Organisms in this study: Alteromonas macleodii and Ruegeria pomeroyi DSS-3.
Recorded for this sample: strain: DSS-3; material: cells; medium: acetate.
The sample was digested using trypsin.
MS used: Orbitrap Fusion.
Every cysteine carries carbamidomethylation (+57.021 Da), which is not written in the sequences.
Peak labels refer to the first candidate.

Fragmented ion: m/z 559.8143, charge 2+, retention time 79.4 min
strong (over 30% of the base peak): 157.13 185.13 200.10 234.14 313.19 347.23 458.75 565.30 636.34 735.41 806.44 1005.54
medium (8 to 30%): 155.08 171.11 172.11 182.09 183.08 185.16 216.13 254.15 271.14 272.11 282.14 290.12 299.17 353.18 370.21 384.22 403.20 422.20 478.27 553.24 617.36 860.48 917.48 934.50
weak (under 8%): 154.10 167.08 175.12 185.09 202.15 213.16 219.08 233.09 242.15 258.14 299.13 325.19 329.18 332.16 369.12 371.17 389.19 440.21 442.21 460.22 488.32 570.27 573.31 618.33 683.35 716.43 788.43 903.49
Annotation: 234.14 = y(2) +SK | 347.23 = y(3) +L | 478.27 = y(4) +M | 565.30 = y(5) +S | 636.34 = y(6) +A | 735.41 = y(7) +V | 806.44 = y(8) +A | 934.50 = y(9) +Q | 1005.54 = y(10) +A | 185.13 = b(2) +IA | 313.19 = b(3) +Q | 384.22 = b(4) +A | 216.13 = y(2)-H2O | 618.33 = y(6)-H2O | 788.43 = y(8)-H2O | 917.48 = y(9)-NH3 | 458.75 = y(9)-H2O++ | 157.13 = a(2) | 171.11 = int AV | 172.11 = int AQ-CO | 200.10 = int AQ | 219.08 = int SM | 242.15 = int AVA | 258.14 = int VAS | 271.14 = int AQA | 272.11 = int ASM-H2O | 290.12 = int ASM | 299.17 = int QAV | 329.18 = int AVAS | 332.16 = int SML | 370.21 = int AQAV | 389.19 = int VASM | 403.20 = int ASML
Assignment: IAQAVASMLSK, probability 99%
Modified residues: none; Chemical formula: C48H87N13O15S; Monoisotopic mass: 1117.6165 Da; Precursor mass error: -2.2 ppm; Explained intensity: 79%; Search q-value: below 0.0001; Observed mass: 1117.614 Da; Stretches of unproven order: S10-K11